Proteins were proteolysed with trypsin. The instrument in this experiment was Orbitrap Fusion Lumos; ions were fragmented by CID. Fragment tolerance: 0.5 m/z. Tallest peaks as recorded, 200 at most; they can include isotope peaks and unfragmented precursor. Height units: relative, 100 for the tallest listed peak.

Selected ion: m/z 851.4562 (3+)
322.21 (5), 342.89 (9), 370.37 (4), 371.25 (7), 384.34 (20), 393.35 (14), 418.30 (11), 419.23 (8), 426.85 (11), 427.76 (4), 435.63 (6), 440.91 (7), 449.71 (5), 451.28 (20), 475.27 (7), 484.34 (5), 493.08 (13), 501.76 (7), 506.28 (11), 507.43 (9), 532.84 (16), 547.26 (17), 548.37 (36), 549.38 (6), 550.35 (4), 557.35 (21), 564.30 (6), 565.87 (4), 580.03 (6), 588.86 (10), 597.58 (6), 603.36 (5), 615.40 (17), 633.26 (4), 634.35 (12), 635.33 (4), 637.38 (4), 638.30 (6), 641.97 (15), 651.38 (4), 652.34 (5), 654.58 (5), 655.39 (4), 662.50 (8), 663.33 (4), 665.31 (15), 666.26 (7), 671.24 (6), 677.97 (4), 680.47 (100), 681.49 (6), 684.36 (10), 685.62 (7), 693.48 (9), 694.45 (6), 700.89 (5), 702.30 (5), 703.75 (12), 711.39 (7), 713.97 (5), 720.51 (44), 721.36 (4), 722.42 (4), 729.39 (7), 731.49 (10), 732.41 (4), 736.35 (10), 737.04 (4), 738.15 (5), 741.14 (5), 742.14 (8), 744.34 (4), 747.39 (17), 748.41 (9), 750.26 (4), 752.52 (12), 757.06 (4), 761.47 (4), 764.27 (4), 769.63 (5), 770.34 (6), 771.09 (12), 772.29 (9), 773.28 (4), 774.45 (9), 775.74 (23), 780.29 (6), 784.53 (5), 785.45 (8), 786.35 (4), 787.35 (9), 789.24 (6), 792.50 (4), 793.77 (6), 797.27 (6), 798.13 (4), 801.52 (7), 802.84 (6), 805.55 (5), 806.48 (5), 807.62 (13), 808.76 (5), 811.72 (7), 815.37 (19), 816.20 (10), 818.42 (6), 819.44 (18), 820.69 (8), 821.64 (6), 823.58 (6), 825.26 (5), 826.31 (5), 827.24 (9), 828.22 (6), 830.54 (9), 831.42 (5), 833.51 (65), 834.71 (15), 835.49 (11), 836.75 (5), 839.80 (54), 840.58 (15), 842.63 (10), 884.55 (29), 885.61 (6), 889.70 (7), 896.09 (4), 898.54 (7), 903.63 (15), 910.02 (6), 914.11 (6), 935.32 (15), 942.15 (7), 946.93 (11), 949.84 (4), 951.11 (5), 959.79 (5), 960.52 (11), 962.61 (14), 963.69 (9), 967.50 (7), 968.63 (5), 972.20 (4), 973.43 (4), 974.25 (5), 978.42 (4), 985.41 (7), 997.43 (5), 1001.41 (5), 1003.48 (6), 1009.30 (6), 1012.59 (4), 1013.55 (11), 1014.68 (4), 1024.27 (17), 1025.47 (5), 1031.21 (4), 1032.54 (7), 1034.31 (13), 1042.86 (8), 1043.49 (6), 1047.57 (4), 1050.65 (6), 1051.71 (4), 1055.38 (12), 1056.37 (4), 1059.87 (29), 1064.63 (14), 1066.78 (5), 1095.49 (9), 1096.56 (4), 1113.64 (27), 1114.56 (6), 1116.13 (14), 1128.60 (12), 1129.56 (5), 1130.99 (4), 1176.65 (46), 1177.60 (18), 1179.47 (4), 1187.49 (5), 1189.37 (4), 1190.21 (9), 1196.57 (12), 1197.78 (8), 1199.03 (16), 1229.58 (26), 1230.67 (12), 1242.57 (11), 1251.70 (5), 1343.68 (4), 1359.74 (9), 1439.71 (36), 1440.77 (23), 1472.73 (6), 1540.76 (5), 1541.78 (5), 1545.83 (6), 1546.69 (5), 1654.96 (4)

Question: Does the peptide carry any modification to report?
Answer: Yes. Modification list: a TMTpro tag on the N-terminus.

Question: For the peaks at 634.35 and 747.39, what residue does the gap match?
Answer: The step is 113.04; leucine or isoleucine (L/I) has residue mass 113.08 and matches it.

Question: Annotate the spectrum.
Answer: 322.21 y2, 342.89 b3^2, 393.35 b4^2, 506.28 y4, 547.26 b2, 548.37 b7-18^2, 557.35 b7^2, 615.40 y10^2, 634.35 y5, 635.33 y5 isotope, 684.36 b3, 720.51 y12^2, 747.39 y6, 748.41 y6 isotope, 785.45 b4, 786.35 b4 isotope, 884.55 y7 or y15^2, 898.54 b5, 903.63 b13^2, 967.50 b6-18, 968.63 b6-18 isotope, 985.41 b6, 1013.55 y8, 1014.68 y8 isotope, 1024.27 b15^2, 1113.64 b7, 1114.56 b7 isotope, 1116.13 b17^2, 1128.60 y9, 1129.56 y9 isotope, 1229.58 y10, 1230.67 y10 isotope, 1439.71 y12, 1440.77 y12 isotope

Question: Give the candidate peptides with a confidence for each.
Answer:
- [+304.2071]-NQHTLSQPLTDEHLQALFR (99%)

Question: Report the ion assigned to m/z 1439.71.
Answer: Peak m/z 1439.71 -> y12: the last 12 residues (PLTDEHLQALFR), charge 1+.

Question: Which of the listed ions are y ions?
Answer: y2, y4, y5, y6, y8, y9, y10 and y12.